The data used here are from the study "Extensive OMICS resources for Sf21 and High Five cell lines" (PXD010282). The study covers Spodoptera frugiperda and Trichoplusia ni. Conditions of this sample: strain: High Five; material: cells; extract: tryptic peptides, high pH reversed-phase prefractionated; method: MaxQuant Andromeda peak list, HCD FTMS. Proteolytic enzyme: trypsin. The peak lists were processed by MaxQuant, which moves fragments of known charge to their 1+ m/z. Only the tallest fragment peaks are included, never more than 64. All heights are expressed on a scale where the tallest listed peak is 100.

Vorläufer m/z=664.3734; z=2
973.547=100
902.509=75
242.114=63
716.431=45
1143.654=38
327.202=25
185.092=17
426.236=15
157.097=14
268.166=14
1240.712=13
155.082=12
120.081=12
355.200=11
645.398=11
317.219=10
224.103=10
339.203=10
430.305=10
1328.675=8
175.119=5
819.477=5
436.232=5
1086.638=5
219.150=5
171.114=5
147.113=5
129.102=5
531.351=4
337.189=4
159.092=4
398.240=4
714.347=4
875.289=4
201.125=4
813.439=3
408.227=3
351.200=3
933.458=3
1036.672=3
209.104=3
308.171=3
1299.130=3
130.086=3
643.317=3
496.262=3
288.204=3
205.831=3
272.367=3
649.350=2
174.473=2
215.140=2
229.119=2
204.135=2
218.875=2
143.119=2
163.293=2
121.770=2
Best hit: SPGLAWANTLGIK [almost certain, 99%]
Modified residues: none
Elemental formula: C61H98N16O17
Theoretical neutral mass: 1326.7296 Da
Precursor error: +2.0 ppm
Cleavages seen: 11 of 12
From protein: Uncharacterized protein LOC113504712 (LOC113504712, A0A7E5WQB0)
Position in protein: 70-82
Measured neutral mass: 1326.732 Da
Assigned peaks:
| m/z | ion |
|---|---|
| 129.102 | y1-H2O |
| 130.086 | y1-NH3 |
| 143.119 | internal-GL-CO |
| 147.113 | y1 |
| 155.082 | internal-PG |
| 157.097 | a2 |
| 159.092 | imm W |
| 171.114 | internal-GL |
| 185.092 | b2 |
| 215.140 | internal-TL |
| 224.103 | b3-H2O |
| 242.114 | b3 |
| 268.166 | internal-PGL |
| 317.219 | y3 |
| 327.202 | a4 |
| 337.189 | b4-H2O |
| 339.203 | internal-PGLA |
| 355.200 | b4 |
| 398.240 | a5 |
| 408.227 | b5-H2O |
| 426.236 | b5 |
| 430.305 | y4 |
| 531.351 | y5 |
| 645.398 | y6 |
| 716.431 | y7 |
| 902.509 | y8 |
| 973.547 | y9 |
| 1086.638 | y10 |
| 1143.654 | y11 |
| 1240.712 | y12 |